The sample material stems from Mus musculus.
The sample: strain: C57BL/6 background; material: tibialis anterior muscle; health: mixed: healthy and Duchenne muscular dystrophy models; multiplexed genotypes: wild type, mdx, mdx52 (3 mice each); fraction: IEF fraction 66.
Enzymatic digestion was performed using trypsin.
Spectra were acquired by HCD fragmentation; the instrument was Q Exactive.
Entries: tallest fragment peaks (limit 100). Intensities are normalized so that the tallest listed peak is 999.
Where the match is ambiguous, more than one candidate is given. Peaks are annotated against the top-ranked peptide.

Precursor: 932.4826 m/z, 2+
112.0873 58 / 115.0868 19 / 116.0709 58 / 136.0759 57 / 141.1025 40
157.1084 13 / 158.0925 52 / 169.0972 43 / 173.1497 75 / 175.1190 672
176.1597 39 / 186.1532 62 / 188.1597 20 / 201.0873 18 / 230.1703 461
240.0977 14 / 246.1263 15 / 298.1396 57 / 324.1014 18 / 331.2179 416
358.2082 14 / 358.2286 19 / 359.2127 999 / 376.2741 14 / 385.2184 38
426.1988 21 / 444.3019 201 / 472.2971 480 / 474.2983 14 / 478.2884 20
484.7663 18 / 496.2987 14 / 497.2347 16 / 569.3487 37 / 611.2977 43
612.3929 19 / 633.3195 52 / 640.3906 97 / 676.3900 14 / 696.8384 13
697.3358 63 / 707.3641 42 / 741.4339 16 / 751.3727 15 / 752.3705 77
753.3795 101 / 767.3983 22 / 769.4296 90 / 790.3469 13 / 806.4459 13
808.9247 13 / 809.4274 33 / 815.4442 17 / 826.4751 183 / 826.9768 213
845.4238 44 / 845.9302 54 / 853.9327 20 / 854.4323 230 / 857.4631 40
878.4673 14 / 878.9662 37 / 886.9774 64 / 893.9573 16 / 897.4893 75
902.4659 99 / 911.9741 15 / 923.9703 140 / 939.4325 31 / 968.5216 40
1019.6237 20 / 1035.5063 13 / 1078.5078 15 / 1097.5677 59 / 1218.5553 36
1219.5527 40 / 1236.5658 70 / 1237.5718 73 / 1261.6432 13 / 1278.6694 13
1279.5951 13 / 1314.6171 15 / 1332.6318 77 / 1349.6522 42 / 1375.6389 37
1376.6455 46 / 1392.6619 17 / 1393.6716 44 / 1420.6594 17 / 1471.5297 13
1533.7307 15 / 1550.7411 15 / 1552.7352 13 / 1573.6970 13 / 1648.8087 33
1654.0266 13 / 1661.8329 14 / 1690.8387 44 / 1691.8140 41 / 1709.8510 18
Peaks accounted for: y1 +R at 175.12, y2 +R at 331.22, y3 +I at 444.30, y5 +YC(cam) at 767.40, y11 at 1392.66, y11(2+) at 696.84, y12(2+) +L at 753.38, b1 +(tmt)-E at 359.21, b2 +L at 472.30, b3 +P at 569.35, b4 +A at 640.39, b5 +E at 769.43, b6 +Q at 897.49, b7 +A at 968.52, b8 +E at 1097.57, b10 +YC(cam) at 1420.66, b12(2+) +IR at 845.42, y1-H2O at 157.11, y1-NH3 at 158.09, y8-NH3 at 1078.51, y11-NH3 at 1375.64, a4 at 612.39, a5 at 741.43, precursor-NH3(2+) at 923.97, internal PA-CO at 141.10, internal PA at 169.10, internal AE at 201.09, internal PAE at 298.14, internal YC(cam) at 324.10, internal PAEQ at 426.20, internal PAEQA at 497.23, imm(R-NH3) at 112.09, imm(Y) at 136.08, cleaved tag at 230.17, b12(2+)+i at 845.93, y11-NH3+i at 1376.65
Call: (tmt)-ELPAEQAEYC(cam)IRR
Posterior probability: 99%
Lower-ranked matches: none
Molecular formula: C77[13C]4H131N22[15N]O25S
Error: -0.3 ppm
Explained intensity: 65%
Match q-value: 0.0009
Residues the ladder does not order: Y9-C10